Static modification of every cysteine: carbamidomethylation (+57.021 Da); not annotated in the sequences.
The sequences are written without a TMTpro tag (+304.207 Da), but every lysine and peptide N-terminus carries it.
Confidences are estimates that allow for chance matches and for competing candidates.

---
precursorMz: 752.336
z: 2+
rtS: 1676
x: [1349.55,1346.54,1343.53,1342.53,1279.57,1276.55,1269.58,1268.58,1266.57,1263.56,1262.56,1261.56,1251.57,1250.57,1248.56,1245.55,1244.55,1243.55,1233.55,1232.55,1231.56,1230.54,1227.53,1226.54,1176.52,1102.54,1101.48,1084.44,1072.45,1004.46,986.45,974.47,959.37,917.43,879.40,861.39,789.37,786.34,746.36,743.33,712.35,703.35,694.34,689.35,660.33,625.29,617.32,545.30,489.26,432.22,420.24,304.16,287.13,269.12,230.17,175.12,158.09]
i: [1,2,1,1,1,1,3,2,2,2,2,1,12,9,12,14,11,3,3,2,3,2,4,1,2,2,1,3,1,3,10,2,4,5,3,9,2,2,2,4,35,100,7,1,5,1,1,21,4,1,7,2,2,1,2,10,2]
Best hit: DS(ph)QEDLQER
Confidence in the match: very high, 99%
Other candidates: none close
Calculated mass: 1502.6575 Da
Matched intensity: 57%
Backbone bonds with an ion: 8 of 8
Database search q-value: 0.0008
Fragment assignments:
| m/z | ion |
|---|---|
| 703.35 | p-98(2+) |
| 545.30 | y4 |
| 986.45 | y8-98 |
| 175.12 | y1 |
| 861.39 | b5-98 |
| 420.24 | b1 |
| 917.43 | y7 |
| 660.33 | y5 |
| 959.37 | b5 |
| 743.33 | p-18(2+) |
| 489.26 | b2-98 |
| 1231.56 | b8-98 |
| 1084.44 | y8 |
| 974.47 | b6-98 |
| 304.16 | y2 |
| 158.09 | y1-17 |
| 746.36 | b4-98 |
| 789.37 | y6 |
| 1102.54 | b7-98 |
| 287.13 | y2-17 |
| 1072.45 | b6 |
| 617.32 | b3-98 |
| 432.22 | y3 |

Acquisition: Organism of origin: Homo sapiens. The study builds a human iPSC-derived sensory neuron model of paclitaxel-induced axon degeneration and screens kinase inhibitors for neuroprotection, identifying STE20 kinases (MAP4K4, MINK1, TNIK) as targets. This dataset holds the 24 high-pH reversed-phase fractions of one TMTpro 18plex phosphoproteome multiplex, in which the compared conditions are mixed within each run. Recorded for this sample: run type: fraction series; extract: Fe-NTA phosphopeptide enrichment; fraction: 5. Digested with trypsin. MS2 spectra: HCD, acquired on Orbitrap Ascend.